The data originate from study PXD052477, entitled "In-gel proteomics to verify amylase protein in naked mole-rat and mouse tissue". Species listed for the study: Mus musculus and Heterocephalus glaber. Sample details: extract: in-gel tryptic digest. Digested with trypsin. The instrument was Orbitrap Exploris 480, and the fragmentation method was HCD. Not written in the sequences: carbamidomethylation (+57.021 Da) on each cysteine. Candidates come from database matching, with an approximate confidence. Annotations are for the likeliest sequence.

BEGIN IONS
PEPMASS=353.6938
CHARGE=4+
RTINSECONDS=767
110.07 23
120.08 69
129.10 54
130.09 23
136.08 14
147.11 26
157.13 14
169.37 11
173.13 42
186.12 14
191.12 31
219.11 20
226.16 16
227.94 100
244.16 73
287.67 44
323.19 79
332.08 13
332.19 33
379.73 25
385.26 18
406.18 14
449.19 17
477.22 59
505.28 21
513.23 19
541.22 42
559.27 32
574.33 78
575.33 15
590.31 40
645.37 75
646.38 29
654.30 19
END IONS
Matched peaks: y1 147.11 | y4 332.19 | y7 574.33 | y7²⁺ 287.67 | y8 645.37 | y8²⁺ 323.19 | y9²⁺ 379.73 | b6 541.22 | b7 654.30 | y1-H2O 129.10 | y1-NH3 130.09 | b6-CH4SO 477.22 | b7-CH4SO 590.31 | a6 513.23 | imm H 110.07
Top candidate: M(ox)GHAGAIIAGGKGGAK (very likely)
Modifications: oxidation on M1
Precursor mass error: +4.2 ppm
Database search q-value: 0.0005
Measured neutral mass: 1410.746 Da